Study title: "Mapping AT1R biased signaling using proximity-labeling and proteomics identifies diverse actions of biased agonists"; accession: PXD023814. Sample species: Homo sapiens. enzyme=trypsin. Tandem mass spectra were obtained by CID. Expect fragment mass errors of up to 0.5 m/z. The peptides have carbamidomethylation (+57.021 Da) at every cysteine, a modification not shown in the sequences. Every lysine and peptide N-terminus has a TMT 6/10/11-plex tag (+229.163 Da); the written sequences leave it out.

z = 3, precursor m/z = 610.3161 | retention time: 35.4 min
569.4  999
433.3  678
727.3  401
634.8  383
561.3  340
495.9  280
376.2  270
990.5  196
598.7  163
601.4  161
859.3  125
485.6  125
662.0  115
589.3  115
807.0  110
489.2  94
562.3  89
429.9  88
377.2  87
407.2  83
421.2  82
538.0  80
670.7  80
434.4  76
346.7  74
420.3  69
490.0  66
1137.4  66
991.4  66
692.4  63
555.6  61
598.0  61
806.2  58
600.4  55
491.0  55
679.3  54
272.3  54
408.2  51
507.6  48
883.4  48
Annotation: 376.2 y1 +K | 433.3 y2 +G | 561.3 y3 +Q | 692.4 y4 +M | 346.7 y4 2+ | 420.3 y5 2+ +F | 485.6 y6 2+ +M | 859.3 b6 | 990.5 b7 +M | 495.9 b7 2+ | 1137.4 b8 +F | 569.4 b8 2+ | 634.8 b9 2+ +M | 727.3 b11 2+ +QG | 421.2 b6-H2O 2+ | 377.2 y1 isotope | 434.4 y2 isotope | 562.3 y3 isotope | 991.4 b7 isotope
Candidates, best first:
1. EADNTVMFMQGK, 0.99
Modifications: only the fixed ones
Intensity explained: 72%
Bonds covered: 6 of 11
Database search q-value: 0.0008
Protein: Inhibitor of nuclear factor kappa-B kinase subunit alpha (CHUK, O15111)
Species: Homo sapiens
Neutral mass: 1827.926 Da
Order not shown by the fragments: E1-V6